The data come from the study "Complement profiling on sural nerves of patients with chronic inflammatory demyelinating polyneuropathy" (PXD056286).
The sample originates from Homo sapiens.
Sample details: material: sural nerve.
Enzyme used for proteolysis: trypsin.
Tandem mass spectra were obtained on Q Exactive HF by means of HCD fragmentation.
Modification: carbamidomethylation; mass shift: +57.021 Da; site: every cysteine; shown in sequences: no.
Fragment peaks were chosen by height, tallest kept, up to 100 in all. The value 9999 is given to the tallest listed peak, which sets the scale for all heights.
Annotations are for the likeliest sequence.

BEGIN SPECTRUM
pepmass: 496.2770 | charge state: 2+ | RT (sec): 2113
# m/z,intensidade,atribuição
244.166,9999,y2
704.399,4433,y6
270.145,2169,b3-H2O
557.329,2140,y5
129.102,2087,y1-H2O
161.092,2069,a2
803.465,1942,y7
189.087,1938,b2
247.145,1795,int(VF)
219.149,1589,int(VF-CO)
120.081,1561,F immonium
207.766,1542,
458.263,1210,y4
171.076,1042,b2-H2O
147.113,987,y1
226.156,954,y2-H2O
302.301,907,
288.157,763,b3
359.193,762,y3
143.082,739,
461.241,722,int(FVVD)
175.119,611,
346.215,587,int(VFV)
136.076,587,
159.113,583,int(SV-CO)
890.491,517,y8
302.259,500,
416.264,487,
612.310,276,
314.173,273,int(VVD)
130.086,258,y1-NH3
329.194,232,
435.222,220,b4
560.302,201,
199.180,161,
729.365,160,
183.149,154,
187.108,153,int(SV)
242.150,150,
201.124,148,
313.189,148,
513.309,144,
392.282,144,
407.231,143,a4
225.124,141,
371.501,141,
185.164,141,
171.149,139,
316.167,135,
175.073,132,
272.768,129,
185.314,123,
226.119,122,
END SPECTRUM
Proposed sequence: TSVFVVDPK [99%]
Molecular formula: C46H74N10O14; Matched intensity: 83%; Bond coverage: 8 of 8